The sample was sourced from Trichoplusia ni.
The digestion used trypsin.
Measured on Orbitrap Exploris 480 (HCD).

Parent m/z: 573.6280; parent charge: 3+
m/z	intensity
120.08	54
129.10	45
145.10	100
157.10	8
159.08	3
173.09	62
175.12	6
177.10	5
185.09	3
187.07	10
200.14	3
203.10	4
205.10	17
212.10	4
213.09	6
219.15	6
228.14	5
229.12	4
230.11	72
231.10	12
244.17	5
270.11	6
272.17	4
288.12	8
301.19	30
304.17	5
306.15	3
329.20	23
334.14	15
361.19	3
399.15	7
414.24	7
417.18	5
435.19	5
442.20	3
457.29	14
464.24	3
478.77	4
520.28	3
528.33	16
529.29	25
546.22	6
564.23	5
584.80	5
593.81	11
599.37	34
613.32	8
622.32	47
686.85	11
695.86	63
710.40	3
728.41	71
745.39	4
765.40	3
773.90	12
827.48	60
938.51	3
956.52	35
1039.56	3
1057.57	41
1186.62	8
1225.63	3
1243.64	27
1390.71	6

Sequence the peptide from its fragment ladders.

For the precursor at m/z 573.6280 in charge state 3+, the neutral mass is 1717.862 Da.

y-ion ladder, read starting at the C-terminus, from H2O plus a proton (19.018):
y1 175.12: +156.10 = R
y2 272.17: +97.05 = P
y3 329.20: +57.03 = G
y4 457.29: +128.09 = K
y5 528.33: +71.04 = A
y6 599.37: +71.04 = A
y7 728.41: +129.04 = E
y8 827.48: +99.07 = V
y9 956.52: +129.04 = E
y10 1057.57: +101.05 = T
y11 1186.62: +129.05 = E
y12 1243.64: +57.02 = G
Mass difference, last y ion to MH+: 475.23 = a gap, not read here

Series: b; read from: N-terminus; start: a proton (1.007):
b2 173.09: +172.08 = possibly A + T (order not shown)
b3 230.11: +57.02 = G

Joining the ladders at b 230.11 and y 1243.64: 246.13 = possibly F + V (order not shown)

Combined: [172.08]G[246.13]GETEVEAAKGPR. These steps give only the mass of each gap.

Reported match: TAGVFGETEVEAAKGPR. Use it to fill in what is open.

172.08 Da is TA, whose residues add up to 172.085.
246.13 Da is VF, whose residues add up to 246.137.
Calculated mass 1717.864 Da; observed 1717.862 Da.

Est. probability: 99%
Fragment matches: 145.10 [a2], 230.11 [b3], 728.41 [y7], 695.86 [b14^2], 173.09 [b2], 827.48 [y8], 120.08 [immonium F], 622.32 [y12^2], 129.10 [internal GV-28], 1057.57 [y10], 956.52 [y9], 599.37 [y6], 1243.64 [y12], 529.29 [y10^2], 329.20 [y3], 205.10 [internal FG], 528.33 [y5], 334.14 [internal FGE], 457.29 [y4], 231.10 [internal ET], 773.90 [y15^2], 686.85 [b14-18^2], 593.81 [y11^2], 187.07 [internal GE], 613.32 [y12-18^2], 1186.62 [y11], 288.12 [internal GET], 157.10 [internal GV], 414.24 [y8^2], 270.11 [internal GET-18], 175.12 [y1], 213.09 [internal ET-18], 584.80 [y11-18^2], 435.19 [internal FGET], 228.14 [internal AGV], 177.10 [internal FG-28], 304.17 [internal GVF], 272.17 [y2], 212.10 [b3-18], 745.39 [y14^2], 203.10 [internal ET-28], 229.12 [internal EV], 478.77 [y9^2], 1225.63 [y12-18], 361.19 [internal GVFG], 938.51 [y9-18], 200.14 [internal AK], 520.28 [y10-18^2], 159.08 [internal GE-28], 710.40 [y7-18], 1039.56 [y10-18]